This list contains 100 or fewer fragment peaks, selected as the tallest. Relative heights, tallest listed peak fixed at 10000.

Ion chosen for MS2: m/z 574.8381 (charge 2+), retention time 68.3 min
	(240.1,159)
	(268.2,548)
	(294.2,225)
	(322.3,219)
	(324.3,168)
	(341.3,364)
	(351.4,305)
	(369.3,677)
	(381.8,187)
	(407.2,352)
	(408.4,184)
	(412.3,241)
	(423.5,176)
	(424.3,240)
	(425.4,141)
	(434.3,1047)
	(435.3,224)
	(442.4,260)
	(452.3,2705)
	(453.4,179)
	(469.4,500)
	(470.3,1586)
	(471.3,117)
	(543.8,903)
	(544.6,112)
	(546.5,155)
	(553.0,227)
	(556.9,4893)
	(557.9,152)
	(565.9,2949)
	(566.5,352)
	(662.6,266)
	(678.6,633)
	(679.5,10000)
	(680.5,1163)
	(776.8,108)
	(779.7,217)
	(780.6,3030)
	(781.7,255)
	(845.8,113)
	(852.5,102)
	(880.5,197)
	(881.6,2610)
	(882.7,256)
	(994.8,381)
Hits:
#1 GPLTTPIGGGIR[Label:13C(6)15N(4)] - 0.99
Mods: a heavy SILAC label on R12
Calculated mass: 1147.6589 Da
Precursor mass error: +2.4 ppm
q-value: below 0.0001
From protein: Isocitrate dehydrogenase [NADP] (icd, P65099)
Protein positions: 91-102
Precursor neutral mass: 1147.662 Da
Labelled peaks: y7 = 679.5, y8 = 780.6, parent-H2O^2+ = 565.9, b5-H2O or y5-NH3 = 452.3, y9 = 881.6, b5 = 470.3, b7 = 680.5, b4 = 369.3, b3 = 268.2, y5 = 469.4, y10 = 994.8, a4 = 341.3, b4-H2O = 351.4, a5 = 442.4, y9 isotope = 882.7, y8 isotope = 781.7, y4 = 412.3, b5 isotope = 471.3

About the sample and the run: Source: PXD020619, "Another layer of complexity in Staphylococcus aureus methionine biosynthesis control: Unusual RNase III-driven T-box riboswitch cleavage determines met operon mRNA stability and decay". Taxonomy: Staphylococcus aureus subsp. aureus str. Newman. Digested with trypsin. Fragmentation technique: CID. Fragment masses are of low resolution, good to about 0.5 m/z.